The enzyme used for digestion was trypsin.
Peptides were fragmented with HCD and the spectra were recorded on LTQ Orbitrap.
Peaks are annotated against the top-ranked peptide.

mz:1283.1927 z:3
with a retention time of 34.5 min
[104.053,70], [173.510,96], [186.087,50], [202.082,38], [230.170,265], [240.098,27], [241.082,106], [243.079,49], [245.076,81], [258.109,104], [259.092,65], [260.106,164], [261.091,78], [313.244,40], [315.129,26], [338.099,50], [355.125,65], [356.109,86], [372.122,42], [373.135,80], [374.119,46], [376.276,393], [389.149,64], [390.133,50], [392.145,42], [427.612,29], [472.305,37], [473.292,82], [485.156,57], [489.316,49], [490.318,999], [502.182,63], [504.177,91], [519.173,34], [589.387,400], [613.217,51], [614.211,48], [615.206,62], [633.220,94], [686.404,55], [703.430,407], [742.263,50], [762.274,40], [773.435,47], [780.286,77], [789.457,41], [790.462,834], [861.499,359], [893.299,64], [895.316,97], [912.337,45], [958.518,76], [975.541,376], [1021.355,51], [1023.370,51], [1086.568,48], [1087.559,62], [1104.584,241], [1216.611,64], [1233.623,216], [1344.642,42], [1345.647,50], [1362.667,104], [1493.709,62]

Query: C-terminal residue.
Lysine, i.e. K.

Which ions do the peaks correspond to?
* 104.05 = imm. M
* 186.09 = int QG
* 202.08 = int NS
* 230.17 = tag ion
* 240.10 = int QE-H2O
* 241.08 = int EE-H2O
* 243.08 = b2-NH3
* 245.08 = int ED
* 258.11 = int QE
* 259.09 = int EE
* 260.11 = b2
* 315.13 = int NAE
* 355.13 = int QED-H2O
* 356.11 = int EDE-H2O
* 372.12 = b3-NH3
* 373.14 = int QED
* 374.12 = int EDE
* 376.28 = y1
* 389.15 = b3
* 392.15 = int DEF
* 472.31 = y2-H2O
* 473.29 = y2-NH3
* 490.32 = y2
* 504.18 = b4
* 589.39 = y3
* 615.21 = b5-H2O
* 633.22 = b5
* 686.40 = y4-NH3
* 703.43 = y4
* 762.27 = b6-H2O
* 773.44 = y5-NH3
* 780.29 = b6
* 790.46 = y5
* 861.50 = y6
* 895.32 = b7
* 958.52 = y7-NH3
* 975.54 = y7
* 1023.37 = b8
* 1086.57 = y8-H2O
* 1087.56 = y8-NH3
* 1104.58 = y8
* 1216.61 = y9-NH3
* 1233.62 = y9
* 1345.65 = y10-NH3
* 1362.67 = y10

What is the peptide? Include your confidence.
MQEDEFDQGNQEQEDNSNAEM[Oxidation]EEENASNVNK[TMT6plex], 0.99

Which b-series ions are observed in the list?
b2, b3, b4, b5, b6, b7 and b8.